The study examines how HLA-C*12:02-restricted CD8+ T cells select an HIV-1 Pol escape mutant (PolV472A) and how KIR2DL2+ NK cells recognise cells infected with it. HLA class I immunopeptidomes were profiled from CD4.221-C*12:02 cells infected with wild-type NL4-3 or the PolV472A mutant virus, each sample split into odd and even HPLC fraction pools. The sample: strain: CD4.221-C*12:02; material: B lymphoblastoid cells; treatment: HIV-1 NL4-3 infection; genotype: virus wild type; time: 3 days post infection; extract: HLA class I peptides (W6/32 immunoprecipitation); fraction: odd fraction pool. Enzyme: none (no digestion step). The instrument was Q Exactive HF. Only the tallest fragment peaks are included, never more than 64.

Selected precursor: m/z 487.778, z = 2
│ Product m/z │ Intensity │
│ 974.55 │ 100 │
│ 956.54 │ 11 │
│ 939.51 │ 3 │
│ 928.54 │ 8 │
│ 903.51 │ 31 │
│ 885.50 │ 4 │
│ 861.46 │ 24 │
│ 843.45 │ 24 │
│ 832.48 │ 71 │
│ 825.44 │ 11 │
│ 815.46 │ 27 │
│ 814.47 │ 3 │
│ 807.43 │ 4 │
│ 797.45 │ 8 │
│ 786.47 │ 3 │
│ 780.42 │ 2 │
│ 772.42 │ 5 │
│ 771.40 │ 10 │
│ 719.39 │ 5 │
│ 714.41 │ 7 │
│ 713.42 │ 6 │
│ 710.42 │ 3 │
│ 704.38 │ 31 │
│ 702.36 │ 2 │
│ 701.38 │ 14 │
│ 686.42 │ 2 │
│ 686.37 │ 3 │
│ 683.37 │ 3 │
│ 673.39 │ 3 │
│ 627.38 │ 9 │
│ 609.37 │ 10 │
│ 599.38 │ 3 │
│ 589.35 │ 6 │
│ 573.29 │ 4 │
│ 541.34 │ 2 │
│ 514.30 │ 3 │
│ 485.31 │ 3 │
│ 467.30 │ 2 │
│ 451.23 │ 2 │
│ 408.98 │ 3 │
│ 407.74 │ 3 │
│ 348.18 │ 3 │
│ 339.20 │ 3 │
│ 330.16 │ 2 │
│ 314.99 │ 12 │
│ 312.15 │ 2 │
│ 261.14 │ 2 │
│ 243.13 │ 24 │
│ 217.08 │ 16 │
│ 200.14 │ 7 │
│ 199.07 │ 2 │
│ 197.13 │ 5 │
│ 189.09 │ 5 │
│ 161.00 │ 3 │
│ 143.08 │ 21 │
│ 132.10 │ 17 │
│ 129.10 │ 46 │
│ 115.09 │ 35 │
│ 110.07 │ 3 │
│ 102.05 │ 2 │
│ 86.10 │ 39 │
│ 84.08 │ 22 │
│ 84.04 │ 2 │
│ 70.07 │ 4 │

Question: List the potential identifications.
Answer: AAKDKLSEL
Match confidence: 99%
Alternatives: -

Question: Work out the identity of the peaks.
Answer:
132.10	y1+
261.14	y2+
348.18	y3+
589.35	y5+
704.38	y6+
832.48	y7+
903.51	y8+
143.08	b2+
514.30	b5+
627.38	b6+
714.41	b7+
843.45	b8+
243.13	y2-H2O+
330.16	y3-H2O+
686.37	y6-H2O+
814.47	y7-H2O+
407.74	y7-H2O++
885.50	y8-H2O+
609.37	b6-H2O+
825.44	b8-H2O+
115.09	a2+
599.38	a6+
686.42	a7+
815.46	a8+
974.55	parent+
189.09	internal-SE-CO
199.07	internal-SE-H2O
200.14	internal-AK
217.08	internal-SE
485.31	internal-KDKL
84.04	imm(E-H2O)
84.08	imm(K-NH3)
86.10	imm(L/I)
102.05	imm(E)